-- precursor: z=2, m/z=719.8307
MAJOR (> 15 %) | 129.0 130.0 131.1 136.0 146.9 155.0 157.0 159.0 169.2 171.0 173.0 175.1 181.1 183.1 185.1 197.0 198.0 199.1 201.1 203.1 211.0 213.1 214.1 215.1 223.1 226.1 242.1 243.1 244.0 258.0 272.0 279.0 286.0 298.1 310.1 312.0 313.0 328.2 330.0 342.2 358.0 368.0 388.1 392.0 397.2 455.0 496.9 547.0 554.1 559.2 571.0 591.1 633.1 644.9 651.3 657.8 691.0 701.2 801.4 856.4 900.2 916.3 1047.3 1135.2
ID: M(ox)MLMSTATAFYR
Estimated probability: 0.55
Not ruled out: MM(ox)LMSTATAFYR, probability 0.35
These differ only in where the modification sits.
From protein: Microsomal glutathione S-transferase 1 (MGST1, P10620)
Position in protein: 27-38
Organism: Homo sapiens
Fragment ions (best match): 136.0 imm Y; 157.0 y1-H2O; 175.1 y1; 279.0 b2; 392.0 b3; 916.3 y8; 1047.3 y9

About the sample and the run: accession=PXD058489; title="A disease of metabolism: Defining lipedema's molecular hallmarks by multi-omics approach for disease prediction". Sample from Homo sapiens. Conditions of this sample: run type: fraction series; material: subcutaneous adipose tissue; fraction: gel slice 1. Proteins were subjected to digestion with trypsin. MS instrument: Orbitrap Fusion Lumos. Low-resolution MS/MS; allow 0.5 m/z on fragment masses.